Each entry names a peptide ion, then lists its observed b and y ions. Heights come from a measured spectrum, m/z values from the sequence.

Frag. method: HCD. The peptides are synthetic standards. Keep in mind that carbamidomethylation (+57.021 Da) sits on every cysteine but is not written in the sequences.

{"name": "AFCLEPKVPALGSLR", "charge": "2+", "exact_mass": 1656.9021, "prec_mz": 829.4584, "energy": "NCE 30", "mz": [1279.773, 1166.689, 1037.647, 945.486, 940.594, 846.418, 812.499, 793.940, 720.406, 713.430, 640.390, 621.270, 519.327, 492.228, 432.257, 379.143, 219.113, 175.119], "intensity": [41, 190, 999, 122, 33, 12, 95, 44, 233, 423, 46, 89, 92, 105, 15, 300, 34, 65], "ion": ["y12", "y11", "y10", "b8", "y9", "b7", "y8", "y14(2+)", "y13(2+)", "y7", "y12(2+)", "b5", "y10(2+)", "b4", "y4", "b3", "b2", "y1"]}

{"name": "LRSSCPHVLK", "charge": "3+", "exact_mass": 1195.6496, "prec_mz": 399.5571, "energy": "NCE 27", "mz": [937.467, 838.399, 753.408, 701.340, 604.287, 593.377, 542.290, 525.779, 496.324, 469.237, 464.239, 444.257, 419.703, 377.207, 359.265, 357.224, 351.174, 302.647, 297.192, 270.192, 260.197, 248.666, 222.632, 147.113], "intensity": [5, 55, 10, 4, 234, 173, 13, 196, 89, 545, 19, 129, 999, 11, 106, 5, 17, 26, 123, 21, 68, 10, 10, 184], "ion": ["b8", "b7", "y6", "b6", "b5", "y5", "y9(2+)", "b9(2+)", "y4", "b8(2+)", "y8(2+)", "b4", "b7(2+)", "y6(2+)", "y3", "b3", "b6(2+)", "b5(2+)", "y5(2+)", "b2", "y2", "y4(2+)", "b4(2+)", "y1"]}

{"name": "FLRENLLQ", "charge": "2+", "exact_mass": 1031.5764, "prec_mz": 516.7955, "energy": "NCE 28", "mz": [886.515, 885.515, 773.430, 772.431, 660.346, 546.303, 443.761, 417.261, 387.219, 330.677, 261.160, 260.160, 147.076], "intensity": [825, 17, 999, 151, 146, 59, 40, 96, 121, 33, 45, 91, 324], "ion": ["b7", "y7", "b6", "y6", "b5", "b4", "b7(2+)", "b3", "b6(2+)", "b5(2+)", "b2", "y2", "y1"]}

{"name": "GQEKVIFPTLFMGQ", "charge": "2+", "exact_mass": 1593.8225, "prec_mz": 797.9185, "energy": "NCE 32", "mz": [1260.699, 1113.630, 1000.546, 940.460, 802.446, 793.391, 705.378, 696.339, 655.377, 595.291, 557.319, 542.293, 500.777, 482.207, 450.253, 443.225, 335.138, 315.130, 204.098, 186.087, 147.076], "intensity": [170, 434, 356, 209, 721, 390, 22, 31, 551, 43, 42, 401, 83, 191, 29, 130, 463, 175, 999, 216, 655], "ion": ["b11", "b10", "b9", "y8", "b7", "y7", "y12(2+)", "y6", "b6", "y5", "b10(2+)", "b5", "b9(2+)", "y4", "b8(2+)", "b4", "y3", "b3", "y2", "b2", "y1"]}

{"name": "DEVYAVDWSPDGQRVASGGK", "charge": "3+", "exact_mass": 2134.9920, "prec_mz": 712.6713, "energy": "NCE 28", "mz": [1071.554, 946.469, 896.934, 859.474, 815.403, 779.884, 730.350, 677.314, 672.836, 579.797, 578.246, 536.281, 507.209, 430.241, 419.225, 348.188, 344.145, 261.156, 245.077, 147.113], "intensity": [173, 235, 968, 112, 880, 607, 672, 53, 415, 247, 128, 238, 110, 51, 43, 41, 500, 45, 999, 199], "ion": ["y11", "y18(2+)", "y17(2+)", "y9", "y16(2+)", "y15(2+)", "y14(2+)", "b6", "y13(2+)", "y12(2+)", "b5", "y11(2+)", "b4", "y9(2+)", "y5", "y4", "b3", "y3", "b2", "y1"]}

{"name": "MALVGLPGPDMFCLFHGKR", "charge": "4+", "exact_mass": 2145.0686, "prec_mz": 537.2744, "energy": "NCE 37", "mz": [1310.613, 1195.586, 1064.546, 917.477, 781.374, 757.447, 732.847, 704.337, 655.810, 644.363, 598.297, 585.343, 532.777, 521.252, 497.294, 472.259, 469.894, 459.242, 415.237, 379.227, 360.235, 322.685, 316.169, 303.214, 249.151, 203.085, 175.119], "intensity": [192, 250, 771, 999, 479, 604, 894, 574, 625, 884, 508, 217, 359, 337, 904, 430, 298, 290, 79, 106, 763, 77, 360, 117, 236, 525, 651], "ion": ["y10", "y9", "y8", "y7", "y13(2+)", "y6", "y12(2+)", "y11(2+)", "y10(2+)", "y5", "y9(2+)", "b6", "y8(2+)", "y13(3+)", "y4", "b5", "y11(3+)", "y7(2+)", "b4", "y6(2+)", "y3", "y5(2+)", "b3", "y2", "y4(2+)", "b2", "y1"]}

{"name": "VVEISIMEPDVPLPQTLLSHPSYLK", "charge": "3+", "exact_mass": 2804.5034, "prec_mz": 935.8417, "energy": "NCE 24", "mz": [1905.048, 1692.968, 1593.900, 1496.847, 1422.755, 1383.763, 1304.191, 1286.710, 1239.669, 1212.618, 1183.127, 1158.652, 1139.611, 1083.069, 1057.604, 1017.549, 953.028, 944.520, 904.501, 901.470, 846.988, 831.436, 797.454, 772.427, 748.927, 744.404, 692.385, 641.387, 607.345, 579.830, 529.306, 528.303, 510.292, 472.764, 441.271, 423.260, 328.187, 260.197, 199.144, 147.113], "intensity": [14, 5, 129, 7, 3, 121, 33, 4, 50, 10, 260, 14, 123, 425, 15, 246, 999, 50, 16, 71, 122, 32, 256, 53, 5, 24, 117, 66, 73, 5, 27, 107, 250, 4, 98, 10, 291, 6, 138, 6], "ion": ["y17", "y15", "y14", "y13", "b13", "y12", "y23(2+)", "y11", "y22(2+)", "b11", "y21(2+)", "y10", "y20(2+)", "y19(2+)", "y9", "y18(2+)", "y17(2+)", "y8", "y16(2+)", "b8", "y15(2+)", "y7", "y14(2+)", "b7", "y13(2+)", "y6", "y12(2+)", "b6", "y5", "y10(2+)", "y9(2+)", "b5", "y4", "y8(2+)", "b4", "y3", "b3", "y2", "b2", "y1"]}

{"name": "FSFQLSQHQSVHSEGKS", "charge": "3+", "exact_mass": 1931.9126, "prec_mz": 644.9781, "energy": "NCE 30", "mz": [1095.518, 958.459, 893.429, 849.913, 830.400, 776.379, 743.368, 712.350, 655.808, 623.319, 612.292, 552.267, 548.263, 510.235, 507.241, 420.209, 291.166, 235.108], "intensity": [275, 213, 759, 835, 491, 392, 212, 999, 783, 128, 335, 113, 264, 138, 521, 167, 335, 625], "ion": ["y10", "y9", "y16(2+)", "y15(2+)", "y8", "y14(2+)", "y7", "y13(2+)", "y12(2+)", "b5", "y11(2+)", "b9(2+)", "y10(2+)", "b4", "y5", "y4", "y3", "b2"]}

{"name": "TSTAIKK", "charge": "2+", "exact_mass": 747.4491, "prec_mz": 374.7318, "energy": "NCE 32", "mz": [647.409, 560.377, 459.329, 388.292, 361.172, 324.208, 280.692, 275.208, 189.087, 147.113], "intensity": [605, 999, 583, 373, 65, 116, 114, 894, 611, 704], "ion": ["y6", "y5", "y4", "y3", "b4", "y6(2+)", "y5(2+)", "y2", "b2", "y1"]}

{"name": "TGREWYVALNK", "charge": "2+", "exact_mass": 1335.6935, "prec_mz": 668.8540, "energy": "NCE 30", "mz": [1190.595, 1076.552, 1022.531, 963.468, 892.431, 793.363, 707.409, 630.299, 595.801, 544.345, 538.780, 482.238, 446.719, 445.277, 444.220, 397.185, 374.240, 315.178, 261.156, 159.076, 147.113], "intensity": [377, 877, 37, 999, 551, 331, 35, 85, 13, 86, 14, 189, 137, 309, 47, 63, 256, 57, 805, 9, 370], "ion": ["b10", "b9", "y8", "b8", "b7", "b6", "y6", "b5", "b10(2+)", "y5", "b9(2+)", "b8(2+)", "b7(2+)", "y4", "b4", "b6(2+)", "y3", "b3", "y2", "b2", "y1"]}

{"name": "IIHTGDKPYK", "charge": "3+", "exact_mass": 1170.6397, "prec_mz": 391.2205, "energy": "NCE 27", "mz": [808.420, 765.425, 707.372, 650.351, 637.330, 535.324, 529.785, 513.274, 473.243, 431.743, 407.229, 404.714, 383.216, 364.234, 354.190, 325.679, 319.169, 310.176, 268.166, 227.175, 204.118, 147.113], "intensity": [365, 12, 153, 13, 57, 102, 403, 19, 999, 9, 356, 92, 14, 73, 39, 9, 8, 97, 22, 79, 97, 137], "ion": ["y7", "b7", "y6", "y5", "b6", "y4", "y9(2+)", "b9(2+)", "y8(2+)", "b8(2+)", "y3", "y7(2+)", "b7(2+)", "b3", "y6(2+)", "y5(2+)", "b6(2+)", "y2", "y4(2+)", "b2", "y3(2+)", "y1"]}

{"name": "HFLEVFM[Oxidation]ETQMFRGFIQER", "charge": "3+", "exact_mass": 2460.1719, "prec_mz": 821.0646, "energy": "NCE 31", "mz": [1162.564, 1089.030, 1032.488, 967.966, 918.432, 844.898, 706.859, 626.330, 527.261, 398.219, 285.135, 175.119], "intensity": [211, 525, 193, 127, 144, 61, 160, 65, 192, 56, 999, 287], "ion": ["y18(2+)", "y17(2+)", "y16(2+)", "y15(2+)", "y14(2+)", "y13(2+)", "y11(2+)", "b5", "b4", "b3", "b2", "y1"]}

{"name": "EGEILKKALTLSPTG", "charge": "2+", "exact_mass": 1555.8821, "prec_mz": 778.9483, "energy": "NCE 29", "mz": [1283.757, 1241.783, 1196.725, 1128.699, 1083.641, 1015.615, 982.593, 887.520, 869.509, 798.472, 741.432, 714.427, 690.909, 688.388, 685.916, 670.377, 642.382, 621.395, 598.866, 575.304, 542.282, 474.256, 429.198, 361.172, 316.114, 274.140, 187.071, 177.087], "intensity": [267, 11, 106, 49, 47, 63, 80, 44, 50, 32, 54, 31, 47, 10, 11, 22, 47, 24, 12, 31, 61, 18, 93, 273, 168, 999, 26, 88], "ion": ["b12", "y12", "b11", "y11", "b10", "y10", "b9", "y9", "b8", "b7", "b14(2+)", "y14(2+)", "b13(2+)", "y7", "y13(2+)", "b6", "b12(2+)", "y12(2+)", "b11(2+)", "y6", "b5", "y5", "b4", "y4", "b3", "y3", "b2", "y2"]}